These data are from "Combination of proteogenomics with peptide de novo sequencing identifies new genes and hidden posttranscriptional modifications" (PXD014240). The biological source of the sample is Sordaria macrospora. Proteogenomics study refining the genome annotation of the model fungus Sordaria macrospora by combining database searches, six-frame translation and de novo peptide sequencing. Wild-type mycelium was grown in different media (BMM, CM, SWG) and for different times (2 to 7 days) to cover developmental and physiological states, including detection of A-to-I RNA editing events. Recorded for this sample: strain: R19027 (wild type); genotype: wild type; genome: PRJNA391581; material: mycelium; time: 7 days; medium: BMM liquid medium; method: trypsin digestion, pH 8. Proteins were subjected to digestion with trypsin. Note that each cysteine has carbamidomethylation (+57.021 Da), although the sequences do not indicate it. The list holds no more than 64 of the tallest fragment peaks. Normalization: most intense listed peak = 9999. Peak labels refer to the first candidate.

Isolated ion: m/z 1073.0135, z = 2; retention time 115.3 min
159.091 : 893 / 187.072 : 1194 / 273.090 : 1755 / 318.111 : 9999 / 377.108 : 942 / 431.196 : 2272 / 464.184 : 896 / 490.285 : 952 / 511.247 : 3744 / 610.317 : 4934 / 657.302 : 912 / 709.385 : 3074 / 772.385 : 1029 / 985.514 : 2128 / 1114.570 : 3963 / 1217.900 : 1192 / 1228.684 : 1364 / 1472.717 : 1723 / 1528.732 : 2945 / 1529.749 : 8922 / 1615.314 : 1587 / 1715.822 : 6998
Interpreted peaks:
318.111  b3
610.317  y5
1114.570  y9
511.247  y4
709.385  y6
1528.732  y13
431.196  b4
187.072  b2
159.091  immonium W
ID: DAMLWGDEIEYLVVNYSK
Conf.: probable, 90%
Other contenders: none
Formula: C98H145N21O31S; Theoretical neutral mass: 2144.0136 Da; Matched intensity: 52%; Backbone bonds with an ion: 8 of 17; Protein match: Glutamate--cysteine ligase (SMACR_03225, A0A8S8ZUE6); Location: 43-60; Protein's organism: Sordaria macrospora; Measured neutral mass: 2144.012 Da; Order taken from the database: D1-A2, G6-I9, E10-L12, N15-K18